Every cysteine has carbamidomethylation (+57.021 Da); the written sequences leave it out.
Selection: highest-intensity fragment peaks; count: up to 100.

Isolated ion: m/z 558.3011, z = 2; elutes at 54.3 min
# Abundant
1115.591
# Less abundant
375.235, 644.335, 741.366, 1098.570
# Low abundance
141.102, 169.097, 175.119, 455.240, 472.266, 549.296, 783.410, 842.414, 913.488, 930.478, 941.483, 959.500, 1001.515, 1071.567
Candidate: PAFRPGDTVR
Match confidence: 0.99
Calculated mass: 1114.5883 Da; Precursor mass error: -0.6 ppm; Bond coverage: 5 of 9; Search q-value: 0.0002; Cleavage: one end was not made by the enzyme; Order taken from the database: P1-A2, F3-R4, P5-D7
Peak labels:
141.102,a(2)
169.097,b(2)
175.119,y(1)
375.235,y(3)
455.240,b(4)-NH3
472.266,b(4)
549.296,precursor-H2O++
644.335,y(6)
741.366,b(7)
783.410,y(7)-NH3
842.414,b(8)
913.488,a(9)
930.478,y(8)-NH3
941.483,b(9)
1001.515,y(9)-NH3
1115.591,precursor

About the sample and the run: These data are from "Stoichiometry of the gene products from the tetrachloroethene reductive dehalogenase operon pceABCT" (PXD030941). The sample was digested using trypsin. Measurements were performed with Orbitrap Exploris 480 as the instrument.